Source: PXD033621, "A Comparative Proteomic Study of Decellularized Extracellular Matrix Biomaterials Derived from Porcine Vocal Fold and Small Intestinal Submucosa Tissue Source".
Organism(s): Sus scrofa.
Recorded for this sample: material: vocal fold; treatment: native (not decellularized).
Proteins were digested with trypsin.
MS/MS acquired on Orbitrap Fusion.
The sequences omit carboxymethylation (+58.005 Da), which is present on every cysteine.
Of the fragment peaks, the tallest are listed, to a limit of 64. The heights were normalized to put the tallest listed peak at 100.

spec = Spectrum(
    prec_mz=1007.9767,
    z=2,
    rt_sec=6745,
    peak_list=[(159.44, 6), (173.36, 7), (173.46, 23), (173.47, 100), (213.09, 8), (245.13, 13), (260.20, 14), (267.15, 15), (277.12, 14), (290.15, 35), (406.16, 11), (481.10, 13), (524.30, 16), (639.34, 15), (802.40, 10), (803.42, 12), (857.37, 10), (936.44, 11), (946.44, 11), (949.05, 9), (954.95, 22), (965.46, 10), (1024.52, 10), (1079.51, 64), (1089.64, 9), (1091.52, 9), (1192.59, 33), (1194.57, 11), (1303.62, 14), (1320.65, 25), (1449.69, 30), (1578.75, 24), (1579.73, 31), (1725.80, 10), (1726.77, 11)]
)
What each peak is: 260.20 = y_2, 524.30 = y_4, 639.34 = y_5, 802.40 = y_6, 965.46 = y_7, 1079.51 = y_8, 1192.59 = y_9, 1320.65 = y_10, 1449.69 = y_11, 1578.75 = y_12, 1725.80 = y_13, 290.15 = b_3, 936.44 = b_8, 1303.62 = y_10-NH3, 277.12 = internal-FE, 406.16 = internal-FEE
ID: AAFFEEQINYYDTYIK
Confidence: high
Mods: none; Formula: C96H131N19O29; Calculated monoisotopic mass: 2013.9360 Da; Precursor error: +1.4 ppm; Measured neutral mass: 2013.939 Da; Residues whose order the peaks leave open: A1-F3, T13-Y14, I15-K16